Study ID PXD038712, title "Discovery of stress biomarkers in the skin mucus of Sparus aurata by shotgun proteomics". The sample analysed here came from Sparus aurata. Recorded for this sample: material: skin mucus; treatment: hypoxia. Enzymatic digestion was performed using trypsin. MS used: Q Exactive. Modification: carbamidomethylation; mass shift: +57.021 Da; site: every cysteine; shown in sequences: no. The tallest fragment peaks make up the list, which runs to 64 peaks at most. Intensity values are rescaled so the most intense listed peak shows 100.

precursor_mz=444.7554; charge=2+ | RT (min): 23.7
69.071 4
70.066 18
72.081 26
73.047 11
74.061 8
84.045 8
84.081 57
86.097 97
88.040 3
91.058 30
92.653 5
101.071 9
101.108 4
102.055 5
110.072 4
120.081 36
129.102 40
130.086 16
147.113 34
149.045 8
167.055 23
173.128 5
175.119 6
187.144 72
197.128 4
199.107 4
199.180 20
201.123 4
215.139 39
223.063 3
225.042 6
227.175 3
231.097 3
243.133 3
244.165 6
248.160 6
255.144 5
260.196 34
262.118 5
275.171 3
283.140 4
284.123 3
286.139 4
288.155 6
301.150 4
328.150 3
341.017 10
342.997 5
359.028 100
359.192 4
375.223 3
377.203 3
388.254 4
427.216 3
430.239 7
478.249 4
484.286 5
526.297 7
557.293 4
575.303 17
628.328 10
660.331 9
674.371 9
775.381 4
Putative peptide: TIVPTETK
Estimated confidence: 0.99
PTMs: none; Formula: C39H69N9O14; Monoisotopic mass: 887.4964 Da; Explained intensity: 54%; Species: Sparus aurata; Neutral mass: 887.496 Da; Stretches of unproven order: T1-I2
Peaks accounted for:
69.071 4 unassigned
70.066 18 immonium P
72.081 26 immonium V
73.047 11 unassigned
74.061 8 a1
84.045 8 immonium E-H2O
84.081 57 immonium K-NH3
86.097 97 immonium L/I
88.040 3 unassigned
91.058 30 unassigned
92.653 5 unassigned
101.071 9 unassigned
101.108 4 immonium K
102.055 5 immonium E
110.072 4 unassigned
120.081 36 unassigned
129.102 40 y1-H2O
130.086 16 y1-NH3
147.113 34 y1
149.045 8 unassigned
167.055 23 unassigned
173.128 5 unassigned
175.119 6 unassigned
187.144 72 a2
197.128 4 b2-H2O
199.107 4 internal-PT
199.180 20 unassigned
201.123 4 unassigned
215.139 39 b2
223.063 3 unassigned
225.042 6 unassigned
227.175 3 unassigned
231.097 3 internal-TE
243.133 3 unassigned
244.165 6 unassigned
248.160 6 y2
255.144 5 unassigned
260.196 34 unassigned
262.118 5 unassigned
275.171 3 unassigned
283.140 4 unassigned
284.123 3 unassigned
286.139 4 unassigned
288.155 6 y5++
301.150 4 unassigned
328.150 3 internal-PTE
341.017 10 unassigned
342.997 5 unassigned
359.028 100 unassigned
359.192 4 y3-H2O
375.223 3 unassigned
377.203 3 y3
388.254 4 unassigned
427.216 3 internal-VPTE
430.239 7 unassigned
478.249 4 y4
484.286 5 unassigned
526.297 7 unassigned
557.293 4 y5-H2O
575.303 17 y5
628.328 10 unassigned
660.331 9 unassigned
674.371 9 y6
775.381 4 unassigned